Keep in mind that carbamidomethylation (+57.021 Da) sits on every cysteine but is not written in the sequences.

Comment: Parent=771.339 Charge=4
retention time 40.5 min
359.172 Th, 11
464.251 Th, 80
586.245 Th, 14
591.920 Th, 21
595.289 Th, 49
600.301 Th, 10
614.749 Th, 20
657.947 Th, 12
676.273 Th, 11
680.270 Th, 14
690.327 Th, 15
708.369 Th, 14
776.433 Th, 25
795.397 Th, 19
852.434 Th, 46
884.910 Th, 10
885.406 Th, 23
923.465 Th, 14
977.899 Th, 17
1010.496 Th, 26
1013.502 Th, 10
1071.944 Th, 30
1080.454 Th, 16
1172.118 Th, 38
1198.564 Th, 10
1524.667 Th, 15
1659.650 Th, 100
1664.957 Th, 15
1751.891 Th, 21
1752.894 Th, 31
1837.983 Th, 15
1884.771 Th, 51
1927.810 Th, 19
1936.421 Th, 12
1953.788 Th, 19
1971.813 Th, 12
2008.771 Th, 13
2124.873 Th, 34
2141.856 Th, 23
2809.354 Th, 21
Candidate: YNDNWHFNHMWNPQSTSAGSIMPGYK
Estimated confidence: 99%
Modified residues: none | Formula: C138H188N38O40S2 | Bond coverage: 13 of 25 | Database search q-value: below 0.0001 | Order taken from the database: Y1-H9, W11-N12, P23-K26
Peaks accounted for:
y4	464.251
b13^3	586.245
y5	595.289
b9^2	614.749
b15^3	657.947
b10^2	680.270
y6	708.369
y7	795.397
y8	852.434
y9	923.465
b15-NH3^2	977.899
y10	1010.496
b17-NH3^2	1071.944
b17^2	1080.454
y12	1198.564
b12	1659.650
b14	1884.771
b15-H2O	1953.788
b15	1971.813
b17-H2O	2141.856

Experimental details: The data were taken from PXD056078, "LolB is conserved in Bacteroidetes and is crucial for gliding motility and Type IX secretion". Species sampled: Flavobacterium johnsoniae. Proteins were proteolysed with trypsin. The instrument in this experiment was timsTOF Pro.